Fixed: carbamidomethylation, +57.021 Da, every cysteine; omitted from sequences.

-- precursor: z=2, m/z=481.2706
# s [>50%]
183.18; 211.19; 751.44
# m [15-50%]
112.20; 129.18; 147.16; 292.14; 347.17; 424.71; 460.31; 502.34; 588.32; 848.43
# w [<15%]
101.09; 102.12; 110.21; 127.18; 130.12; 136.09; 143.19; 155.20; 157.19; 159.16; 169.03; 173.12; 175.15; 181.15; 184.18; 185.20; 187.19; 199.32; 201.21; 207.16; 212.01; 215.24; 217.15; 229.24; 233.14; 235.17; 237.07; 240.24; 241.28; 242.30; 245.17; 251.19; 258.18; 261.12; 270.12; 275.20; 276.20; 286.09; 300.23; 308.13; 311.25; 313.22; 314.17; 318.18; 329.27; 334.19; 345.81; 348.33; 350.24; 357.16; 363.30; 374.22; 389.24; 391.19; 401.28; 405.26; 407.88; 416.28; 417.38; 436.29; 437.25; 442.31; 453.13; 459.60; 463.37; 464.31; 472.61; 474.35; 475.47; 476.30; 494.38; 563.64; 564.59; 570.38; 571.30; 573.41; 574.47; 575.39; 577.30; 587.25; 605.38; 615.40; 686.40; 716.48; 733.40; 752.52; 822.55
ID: (+26)-LAYQLAEK
Match probability: 80%
Peaks accounted for: a2 at 183.18 | y6 at 751.44 | b2 at 211.19 | a1 at 112.20 | y4 at 460.31 | b4 at 502.34 | y3 at 347.17 | y5 at 588.32 | y1 at 147.16 | y1-H2O at 129.18 | y5-NH3 at 571.30 | y2 at 276.20 | immonium Y at 136.09 | b5 at 615.40 | y2-H2O at 258.18 | y5-H2O at 570.38 | b3 at 374.22 | y7 at 822.55 | a4 at 474.35 | y6 13C at 752.52 | y6-H2O at 733.40 | y4-H2O at 442.31 | b6 at 686.40

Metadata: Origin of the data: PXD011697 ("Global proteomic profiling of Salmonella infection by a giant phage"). The protease used was trypsin. What were the spectra measured on? Orbitrap Fusion Lumos. Expect fragment mass errors of up to 0.5 m/z.